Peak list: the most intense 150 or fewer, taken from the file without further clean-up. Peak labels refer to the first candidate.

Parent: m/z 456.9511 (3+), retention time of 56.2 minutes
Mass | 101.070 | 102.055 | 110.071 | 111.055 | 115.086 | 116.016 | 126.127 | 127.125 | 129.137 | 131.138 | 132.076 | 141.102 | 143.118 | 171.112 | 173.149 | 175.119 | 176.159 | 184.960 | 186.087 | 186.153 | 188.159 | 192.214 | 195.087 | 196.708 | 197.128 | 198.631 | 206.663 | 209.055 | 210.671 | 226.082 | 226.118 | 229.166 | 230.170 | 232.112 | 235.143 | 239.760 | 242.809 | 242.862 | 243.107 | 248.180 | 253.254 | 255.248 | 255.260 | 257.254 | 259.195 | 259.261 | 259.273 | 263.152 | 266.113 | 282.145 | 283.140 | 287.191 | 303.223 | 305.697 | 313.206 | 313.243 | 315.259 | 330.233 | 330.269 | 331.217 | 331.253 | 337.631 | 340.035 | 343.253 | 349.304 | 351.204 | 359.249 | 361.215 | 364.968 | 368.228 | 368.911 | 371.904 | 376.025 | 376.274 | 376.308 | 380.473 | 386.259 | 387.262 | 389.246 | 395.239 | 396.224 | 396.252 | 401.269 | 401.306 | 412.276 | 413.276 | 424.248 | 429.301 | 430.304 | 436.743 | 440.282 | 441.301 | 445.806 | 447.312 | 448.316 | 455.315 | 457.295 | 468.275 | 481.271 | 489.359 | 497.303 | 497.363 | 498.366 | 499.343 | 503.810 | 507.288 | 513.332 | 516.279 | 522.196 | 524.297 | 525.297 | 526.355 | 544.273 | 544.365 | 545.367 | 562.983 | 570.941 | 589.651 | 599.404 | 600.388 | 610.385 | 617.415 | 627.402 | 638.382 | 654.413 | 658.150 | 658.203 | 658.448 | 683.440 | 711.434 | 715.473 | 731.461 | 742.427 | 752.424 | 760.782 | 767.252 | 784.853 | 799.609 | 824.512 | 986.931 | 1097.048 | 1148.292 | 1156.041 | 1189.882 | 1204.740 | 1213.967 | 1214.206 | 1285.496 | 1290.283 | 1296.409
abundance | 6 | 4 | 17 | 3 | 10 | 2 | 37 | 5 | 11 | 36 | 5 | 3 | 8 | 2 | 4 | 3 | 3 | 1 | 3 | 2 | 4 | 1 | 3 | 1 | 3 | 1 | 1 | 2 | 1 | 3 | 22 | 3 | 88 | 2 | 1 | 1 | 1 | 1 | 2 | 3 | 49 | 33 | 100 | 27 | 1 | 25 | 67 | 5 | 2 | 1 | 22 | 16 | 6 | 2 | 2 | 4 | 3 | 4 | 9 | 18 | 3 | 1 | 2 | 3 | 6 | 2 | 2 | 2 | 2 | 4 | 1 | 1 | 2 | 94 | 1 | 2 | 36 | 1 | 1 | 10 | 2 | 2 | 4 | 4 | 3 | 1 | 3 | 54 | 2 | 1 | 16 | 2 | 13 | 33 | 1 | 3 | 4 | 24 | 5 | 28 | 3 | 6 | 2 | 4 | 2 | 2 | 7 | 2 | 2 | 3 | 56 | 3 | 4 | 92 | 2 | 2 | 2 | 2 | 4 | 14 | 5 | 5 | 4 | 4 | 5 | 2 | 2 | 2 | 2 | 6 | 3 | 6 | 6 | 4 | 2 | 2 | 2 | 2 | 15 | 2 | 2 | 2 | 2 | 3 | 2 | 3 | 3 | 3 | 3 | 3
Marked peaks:
y1+ +K[TMT6plex]: 376.274
y2+ +L: 489.359
y3+ +Q: 617.415
y4+ +N: 731.461
b1+ +[TMT6plex]-T: 331.217
b2+ +H: 468.275
b3+ +G: 525.297
b3++: 263.152
b4+ +I: 638.382
b5+ +N: 752.424
y1-NH3+: 359.249
y3-H2O+: 599.404
y3-NH3+: 600.388
b3-H2O+: 507.288
a1+: 303.223
a2+: 440.282
a3+: 497.303
a4+: 610.385
immonium Q: 101.070
immonium H: 110.071
cleaved tag: 230.170
reporter: 126.127
reporter: 127.125
reporter: 129.137
reporter: 131.138
Plausible peptides:
- [TMT6plex]-THGINQLK[TMT6plex] | very strong, 99%
PTMs: a TMT 6/10/11-plex tag on the N-terminus and a TMT 6/10/11-plex tag on K8
Calculated mass: 1367.8291 Da
Error: +1.7 ppm
Intensity explained: 35%
Backbone bonds with an ion: 7 of 7
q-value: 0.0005
From protein: Ribosomal protein L15 (MGAL_10B017926, A0A8B6GIJ9)
Species: Mytilus galloprovincialis

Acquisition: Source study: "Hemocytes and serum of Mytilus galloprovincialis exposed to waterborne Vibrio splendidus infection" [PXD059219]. The sample is from Mytilus galloprovincialis. Sample details: run type: fraction series; material: hemocytes; tmt mix: 5 control and 5 Vibrio splendidus infected pools; fraction: high pH fraction 6. The proteins had been digested by trypsin. The peptides were measured on LTQ Orbitrap Elite.